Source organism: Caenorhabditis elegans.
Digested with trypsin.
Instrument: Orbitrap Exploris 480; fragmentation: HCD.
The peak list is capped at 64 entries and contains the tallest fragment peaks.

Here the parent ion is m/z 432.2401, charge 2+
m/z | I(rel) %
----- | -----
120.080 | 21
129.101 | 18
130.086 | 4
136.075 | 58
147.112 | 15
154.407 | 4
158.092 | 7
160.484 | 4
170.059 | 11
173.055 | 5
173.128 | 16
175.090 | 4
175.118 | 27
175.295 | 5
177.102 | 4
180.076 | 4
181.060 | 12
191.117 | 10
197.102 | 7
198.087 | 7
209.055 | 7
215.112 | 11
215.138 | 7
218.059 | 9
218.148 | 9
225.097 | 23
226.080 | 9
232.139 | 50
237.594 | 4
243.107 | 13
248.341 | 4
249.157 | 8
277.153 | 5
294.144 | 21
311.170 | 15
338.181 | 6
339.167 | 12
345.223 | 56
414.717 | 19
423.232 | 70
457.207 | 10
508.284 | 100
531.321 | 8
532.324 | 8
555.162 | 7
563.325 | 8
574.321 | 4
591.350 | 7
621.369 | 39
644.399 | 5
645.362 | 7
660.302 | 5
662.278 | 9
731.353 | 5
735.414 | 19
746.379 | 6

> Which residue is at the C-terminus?
Arginine, symbol R.

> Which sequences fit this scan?
QNIYLGR
Reliability: almost certain, 99%
Next best: n/a

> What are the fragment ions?
- imm. Y, 136.075
- y_1-NH3, 158.092
- y_1, 175.118
- a_2, 215.112
- b_2-H2O, 225.097
- b_2-NH3, 226.080
- y_2, 232.139
- b_2, 243.107
- int IY-CO, 249.157
- int IY, 277.153
- b_3-H2O, 338.181
- b_3-NH3, 339.167
- y_3, 345.223
- parent-H2O(2+), 423.232
- y_4, 508.284
- y_5, 621.369
- y_6, 735.414

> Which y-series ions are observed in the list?
y1, y2, y3, y4, y5 and y6.

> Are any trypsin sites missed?
No missed cleavages.